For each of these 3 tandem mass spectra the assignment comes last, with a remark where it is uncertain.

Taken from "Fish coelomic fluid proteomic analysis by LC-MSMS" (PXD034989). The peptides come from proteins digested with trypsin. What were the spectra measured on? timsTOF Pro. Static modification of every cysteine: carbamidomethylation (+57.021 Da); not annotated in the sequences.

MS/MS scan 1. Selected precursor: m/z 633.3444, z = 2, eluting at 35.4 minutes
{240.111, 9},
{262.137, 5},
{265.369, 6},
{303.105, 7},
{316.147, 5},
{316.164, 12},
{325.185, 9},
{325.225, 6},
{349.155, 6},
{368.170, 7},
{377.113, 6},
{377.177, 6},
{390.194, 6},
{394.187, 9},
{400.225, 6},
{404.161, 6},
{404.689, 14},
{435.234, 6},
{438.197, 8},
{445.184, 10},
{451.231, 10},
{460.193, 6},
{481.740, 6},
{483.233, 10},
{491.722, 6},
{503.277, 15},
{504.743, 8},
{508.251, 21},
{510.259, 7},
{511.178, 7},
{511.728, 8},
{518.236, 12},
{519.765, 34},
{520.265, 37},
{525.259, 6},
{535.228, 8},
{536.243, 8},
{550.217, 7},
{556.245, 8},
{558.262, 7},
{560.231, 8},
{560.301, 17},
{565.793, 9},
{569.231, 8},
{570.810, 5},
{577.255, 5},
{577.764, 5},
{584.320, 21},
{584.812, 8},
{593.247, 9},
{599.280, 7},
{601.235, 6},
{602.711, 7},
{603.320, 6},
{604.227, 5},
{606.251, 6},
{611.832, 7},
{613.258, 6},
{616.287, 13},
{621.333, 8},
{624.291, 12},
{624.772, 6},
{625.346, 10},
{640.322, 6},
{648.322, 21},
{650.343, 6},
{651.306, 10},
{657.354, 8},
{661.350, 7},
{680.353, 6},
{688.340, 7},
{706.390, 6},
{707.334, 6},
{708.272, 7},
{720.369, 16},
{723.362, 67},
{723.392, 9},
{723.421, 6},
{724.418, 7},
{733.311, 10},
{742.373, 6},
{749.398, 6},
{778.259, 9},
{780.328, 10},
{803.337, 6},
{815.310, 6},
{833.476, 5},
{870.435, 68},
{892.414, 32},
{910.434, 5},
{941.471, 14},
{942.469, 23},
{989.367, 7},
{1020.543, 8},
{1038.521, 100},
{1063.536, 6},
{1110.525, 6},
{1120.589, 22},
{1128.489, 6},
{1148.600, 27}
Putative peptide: VKPAFYGLGADK (firm)
Calculated mass: 1264.6816 Da | Precursor error: -5.8 ppm | Measured neutral mass: 1264.674 Da
Fragment assignments: {"262.137": "y2", "316.147": "y3-NH3", "316.164": "int. PAF", "325.225": "b3", "390.194": "y4", "503.277": "y5", "519.765": "y10^2", "520.265": "y10^2 13C", "560.301": "y6", "706.390": "b6", "723.362": "y7", "870.435": "y8", "941.471": "y9", "1038.521": "y10", "1148.600": "y11-H2O"}

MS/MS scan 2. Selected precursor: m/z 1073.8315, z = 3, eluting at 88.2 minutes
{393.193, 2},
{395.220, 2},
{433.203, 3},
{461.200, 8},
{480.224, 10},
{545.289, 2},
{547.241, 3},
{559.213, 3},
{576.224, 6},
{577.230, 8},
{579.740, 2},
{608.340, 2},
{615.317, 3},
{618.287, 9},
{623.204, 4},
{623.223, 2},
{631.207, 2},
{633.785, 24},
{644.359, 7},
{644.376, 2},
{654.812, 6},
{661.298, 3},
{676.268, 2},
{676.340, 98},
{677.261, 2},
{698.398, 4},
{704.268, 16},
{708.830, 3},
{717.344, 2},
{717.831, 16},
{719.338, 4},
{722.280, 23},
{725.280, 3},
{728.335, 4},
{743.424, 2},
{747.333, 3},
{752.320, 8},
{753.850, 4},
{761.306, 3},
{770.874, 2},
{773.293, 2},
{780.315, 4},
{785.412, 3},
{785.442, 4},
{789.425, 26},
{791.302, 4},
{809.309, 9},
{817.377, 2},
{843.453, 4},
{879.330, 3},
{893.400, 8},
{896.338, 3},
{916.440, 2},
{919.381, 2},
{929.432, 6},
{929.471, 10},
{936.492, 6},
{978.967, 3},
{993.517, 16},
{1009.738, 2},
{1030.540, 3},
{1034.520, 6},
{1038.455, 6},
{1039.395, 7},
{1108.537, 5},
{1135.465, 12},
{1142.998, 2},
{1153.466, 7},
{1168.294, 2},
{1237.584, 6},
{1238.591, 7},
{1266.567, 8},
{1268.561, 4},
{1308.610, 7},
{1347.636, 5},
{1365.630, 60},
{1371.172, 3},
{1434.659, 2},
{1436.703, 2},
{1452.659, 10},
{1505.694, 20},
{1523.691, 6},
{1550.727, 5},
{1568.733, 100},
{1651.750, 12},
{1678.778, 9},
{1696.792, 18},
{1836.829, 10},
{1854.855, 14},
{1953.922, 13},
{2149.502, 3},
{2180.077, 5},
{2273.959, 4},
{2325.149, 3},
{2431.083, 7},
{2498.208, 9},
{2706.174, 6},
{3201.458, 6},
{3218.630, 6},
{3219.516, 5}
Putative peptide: AM[Oxidation]MEGSVSSGSLLVSAQPYAEDGFLPVSMSR (tentative); else AMM[Oxidation]EGSVSSGSLLVSAQPYAEDGFLPVSMSR (tentative)
The fragments leave the site open.
Measured neutral mass: 3218.473 Da
Fragment assignments, assuming the first: {"393.193": "y3", "395.220": "y7^2", "433.203": "int. DGFL", "461.200": "int. PYAE", "480.224": "y4", "559.213": "b6-CH4SO", "576.224": "int. PYAED", "623.223": "b6", "654.812": "y12^2", "676.340": "y6", "704.268": "b7-H2O", "722.280": "b7", "789.425": "y7", "791.302": "b8-H2O", "809.309": "b8", "896.338": "b9", "936.492": "y8", "993.517": "y9", "1108.537": "y10", "1135.465": "b12-H2O", "1153.466": "b12", "1237.584": "y11", "1238.591": "y11 13C", "1266.567": "b13", "1308.610": "y12", "1347.636": "b14-H2O", "1365.630": "b14", "1371.172": "y27^2", "1434.659": "b15-H2O", "1452.659": "b15", "1505.694": "b16-H2O", "1523.691": "b16", "1550.727": "y14-H2O", "1568.733": "y14", "1651.750": "b17", "1678.778": "y15-H2O", "1696.792": "y15", "1836.829": "y17-H2O", "1854.855": "y17", "1953.922": "y18", "2180.077": "y20", "2431.083": "b24", "2498.208": "y24"}

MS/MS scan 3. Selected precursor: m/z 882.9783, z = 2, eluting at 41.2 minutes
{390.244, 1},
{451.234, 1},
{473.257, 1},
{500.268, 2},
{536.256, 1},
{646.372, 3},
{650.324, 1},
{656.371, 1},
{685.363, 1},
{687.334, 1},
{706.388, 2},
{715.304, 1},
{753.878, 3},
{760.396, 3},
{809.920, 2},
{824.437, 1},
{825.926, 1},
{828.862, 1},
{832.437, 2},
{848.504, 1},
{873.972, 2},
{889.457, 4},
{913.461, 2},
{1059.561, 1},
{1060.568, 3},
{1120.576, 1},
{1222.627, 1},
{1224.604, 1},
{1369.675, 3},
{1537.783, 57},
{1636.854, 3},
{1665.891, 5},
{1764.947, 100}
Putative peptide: VKPAFYGLGADKEELK (firm)
Calculated mass: 1763.9458 Da | Precursor error: -2.1 ppm | Measured neutral mass: 1763.942 Da
Fragment assignments: {"500.268": "y4-H2O", "646.372": "y5", "706.388": "b6", "760.396": "y14-H2O^2", "809.920": "b15^2", "824.437": "y15-H2O^2", "832.437": "y7", "873.972": "p-H2O^2", "889.457": "y8", "1059.561": "y10", "1222.627": "y11", "1369.675": "y12", "1537.783": "y14", "1665.891": "y15", "1764.947": "p"}